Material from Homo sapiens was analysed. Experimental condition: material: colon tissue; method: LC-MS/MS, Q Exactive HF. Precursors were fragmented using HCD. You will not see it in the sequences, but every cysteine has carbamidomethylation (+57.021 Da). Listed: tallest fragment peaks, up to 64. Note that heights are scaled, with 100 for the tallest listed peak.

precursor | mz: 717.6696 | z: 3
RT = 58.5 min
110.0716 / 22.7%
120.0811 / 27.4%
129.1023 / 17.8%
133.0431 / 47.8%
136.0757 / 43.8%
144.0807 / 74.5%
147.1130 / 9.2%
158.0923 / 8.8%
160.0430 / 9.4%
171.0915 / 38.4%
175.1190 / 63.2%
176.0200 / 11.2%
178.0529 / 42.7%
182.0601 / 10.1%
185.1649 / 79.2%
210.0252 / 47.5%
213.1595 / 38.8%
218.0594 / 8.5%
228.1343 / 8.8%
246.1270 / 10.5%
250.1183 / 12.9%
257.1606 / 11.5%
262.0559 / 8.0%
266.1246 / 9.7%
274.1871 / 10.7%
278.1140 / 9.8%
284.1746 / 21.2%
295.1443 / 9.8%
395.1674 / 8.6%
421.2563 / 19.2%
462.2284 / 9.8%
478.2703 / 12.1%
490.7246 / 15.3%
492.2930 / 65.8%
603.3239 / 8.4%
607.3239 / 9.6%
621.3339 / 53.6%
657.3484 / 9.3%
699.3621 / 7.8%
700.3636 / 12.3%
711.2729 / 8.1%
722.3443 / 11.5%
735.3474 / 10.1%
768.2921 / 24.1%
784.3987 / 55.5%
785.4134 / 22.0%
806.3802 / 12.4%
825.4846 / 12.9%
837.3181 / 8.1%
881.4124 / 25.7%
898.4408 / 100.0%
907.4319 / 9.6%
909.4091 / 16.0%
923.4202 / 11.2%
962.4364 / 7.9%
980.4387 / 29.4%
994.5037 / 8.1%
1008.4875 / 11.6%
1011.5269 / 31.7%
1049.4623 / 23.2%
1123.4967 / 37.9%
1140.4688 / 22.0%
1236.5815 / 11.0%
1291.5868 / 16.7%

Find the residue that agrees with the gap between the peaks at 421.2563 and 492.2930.
The spacing of 71.0367 matches alanine (A), whose residue mass is 71.0371.

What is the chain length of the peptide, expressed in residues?
19 amino acid residues.

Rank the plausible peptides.
LVAGHEDSNGCINYEAFVR [99%]

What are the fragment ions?
y1 (175.1190), y2 (274.1871), y3 (421.2563), y4 (492.2930), y5 (621.3339), y6 (784.3987), y7 (898.4408), y8 (1011.5269), b2 (213.1595), b6 (607.3239), b7 (722.3443), b9 (923.4202), b10 (980.4387), b10^2+ (490.7246), b11 (1140.4688), y1-NH3 (158.0923), y2-NH3 (257.1606), y5-H2O (603.3239), y7-NH3 (881.4124), y8-NH3 (994.5037), b10-H2O (962.4364), a2 (185.1649), internal GC (218.0594), internal IN (228.1343), internal NY-CO (250.1183), internal AGH (266.1246), internal NY (278.1140), internal AGHE (395.1674), immonium H (110.0716), immonium F (120.0811), immonium C(cam) (133.0431), immonium Y (136.0757)

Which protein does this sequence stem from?
Myosin light polypeptide 6 (MYL6, P60660), residues 128 to 146.

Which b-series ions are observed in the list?
b2, b6, b7, b9, b10 and b11.

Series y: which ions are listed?
y1, y2, y3, y4, y5, y6, y7 and y8.